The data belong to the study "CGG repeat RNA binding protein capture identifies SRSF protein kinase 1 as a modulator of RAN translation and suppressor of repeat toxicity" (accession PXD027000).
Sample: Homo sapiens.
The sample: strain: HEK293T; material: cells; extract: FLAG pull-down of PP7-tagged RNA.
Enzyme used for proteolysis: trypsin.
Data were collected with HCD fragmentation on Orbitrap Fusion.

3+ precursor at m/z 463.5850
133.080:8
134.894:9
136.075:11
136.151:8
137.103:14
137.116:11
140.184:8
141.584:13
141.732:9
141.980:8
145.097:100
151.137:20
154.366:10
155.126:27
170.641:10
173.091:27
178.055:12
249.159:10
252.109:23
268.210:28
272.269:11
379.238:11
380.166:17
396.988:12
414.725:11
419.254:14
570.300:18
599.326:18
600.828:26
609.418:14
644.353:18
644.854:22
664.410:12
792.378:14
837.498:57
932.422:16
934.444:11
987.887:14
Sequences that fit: {"TAQNHPMLVELK(+8)": 0.99}
Precursor error: -3.0 ppm
Cleavages seen: 5 of 11
From protein: U6 snRNA-associated Sm-like protein LSm4 (LSM4, Q9Y4Z0)
Residues: 9-20
Taxon: Homo sapiens
Order not fixed by the main ion series: Q3-H5, P6-E10
What each peak is: y1 155.126 | y2 268.210 | y7 837.498 | y7++ 419.254 | y11++ 644.353 | b2 173.091 | y1-H2O 137.116 | y3-H2O 379.238 | a2 145.097 | internal NH 252.109 | internal QNH 380.166 | y11++ iso1 644.854